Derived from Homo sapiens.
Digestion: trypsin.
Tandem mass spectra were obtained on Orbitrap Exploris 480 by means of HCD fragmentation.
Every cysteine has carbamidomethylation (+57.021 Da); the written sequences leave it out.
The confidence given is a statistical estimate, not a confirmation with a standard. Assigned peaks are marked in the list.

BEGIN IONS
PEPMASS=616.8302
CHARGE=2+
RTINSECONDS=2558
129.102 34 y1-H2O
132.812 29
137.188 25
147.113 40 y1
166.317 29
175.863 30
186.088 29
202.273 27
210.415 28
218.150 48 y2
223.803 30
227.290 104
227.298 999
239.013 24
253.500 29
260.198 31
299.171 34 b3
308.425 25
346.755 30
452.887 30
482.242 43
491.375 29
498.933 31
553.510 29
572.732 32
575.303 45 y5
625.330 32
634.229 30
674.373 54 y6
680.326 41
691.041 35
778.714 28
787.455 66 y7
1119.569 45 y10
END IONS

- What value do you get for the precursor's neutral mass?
  Evaluating 2 × (m/z − 1.00728) gives 1231.646 Da.

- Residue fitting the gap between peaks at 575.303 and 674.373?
  The residue matching the gap of 99.070 is valine (V), residue mass 99.068.

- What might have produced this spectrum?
  LGQM[Oxidation]LVEDIAK
Estimated confidence: 99%
Alternatives: none in contention

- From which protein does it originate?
  Glutathione hydrolase 5 proenzyme (GGT5, P36269), residues 240 to 250.